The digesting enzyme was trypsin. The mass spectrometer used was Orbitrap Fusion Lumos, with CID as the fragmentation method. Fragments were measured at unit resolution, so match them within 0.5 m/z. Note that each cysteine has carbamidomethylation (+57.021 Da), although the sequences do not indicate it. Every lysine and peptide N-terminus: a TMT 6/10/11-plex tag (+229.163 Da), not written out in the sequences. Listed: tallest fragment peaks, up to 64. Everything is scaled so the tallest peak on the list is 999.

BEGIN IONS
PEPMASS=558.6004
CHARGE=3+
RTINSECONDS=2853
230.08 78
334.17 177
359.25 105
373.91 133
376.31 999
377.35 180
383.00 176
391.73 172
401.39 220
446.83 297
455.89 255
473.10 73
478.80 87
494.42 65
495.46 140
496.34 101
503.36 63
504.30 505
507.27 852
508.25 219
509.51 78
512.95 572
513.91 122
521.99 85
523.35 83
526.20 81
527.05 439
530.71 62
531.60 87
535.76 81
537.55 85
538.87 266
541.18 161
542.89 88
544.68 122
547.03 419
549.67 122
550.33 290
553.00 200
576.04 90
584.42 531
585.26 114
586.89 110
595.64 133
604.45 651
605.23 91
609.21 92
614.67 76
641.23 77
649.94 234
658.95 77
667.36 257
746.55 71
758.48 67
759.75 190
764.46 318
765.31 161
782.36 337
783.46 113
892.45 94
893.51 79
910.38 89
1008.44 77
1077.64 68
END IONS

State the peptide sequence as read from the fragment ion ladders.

At charge 3+, a precursor m/z of 558.6004 gives a neutral mass of 1672.779 Da.

Here is the y series, read from the C-terminus and starting from water plus a proton (19.018):
y1 376.31: +357.29 = K(+229.16)
y2 507.27: +130.96 = M
y3 667.36: +160.09 = C(+57.02)
y4 782.36: +115.00 = D
y5 910.38: +128.02 = Q
Mass difference, last y ion to MH+: 763.41 = unidentified residues

b-ion ladder, read starting at the N-terminus, from a single proton (1.007):
b2 503.36: +502.35 = maybe C(+57.02) + L/I, or S + W, after taking off the terminal +229.16; order not shown
b3 604.45: +101.09 = T
b4 764.46: +160.01 = C(+57.02)
b5 892.45: +127.99 = Q

These singly charged ions give only part of the sequence: [502.35]TCQDCMK.

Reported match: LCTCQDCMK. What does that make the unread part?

[TMT6plex]-LC[Carbamidomethyl] accounts for the 502.35 gap (calc. 502.278).
Its calculated mass is 1672.781 Da, and the precursor gives 1672.779.

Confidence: 99%
Identified fragments: 334.17 -> y3++; 359.25 -> y1-NH3; 373.91 -> b4-H2O++; 376.31 -> y1; 377.35 -> y1 M+1; 383.00 -> b4++ or y4-H2O++; 391.73 -> y4++; 446.83 -> b5++ or y5-H2O++; 455.89 -> y5++; 495.46 -> b6-H2O++; 503.36 -> b2; 504.30 -> b6++; 507.27 -> y2; 508.25 -> y2 M+1; 535.76 -> y6++; 584.42 -> b7++; 604.45 -> b3; 649.94 -> b8++; 667.36 -> y3; 764.46 -> b4; 765.31 -> b4 M+1; 782.36 -> y4; 783.46 -> y4 M+1; 892.45 -> b5; 910.38 -> y5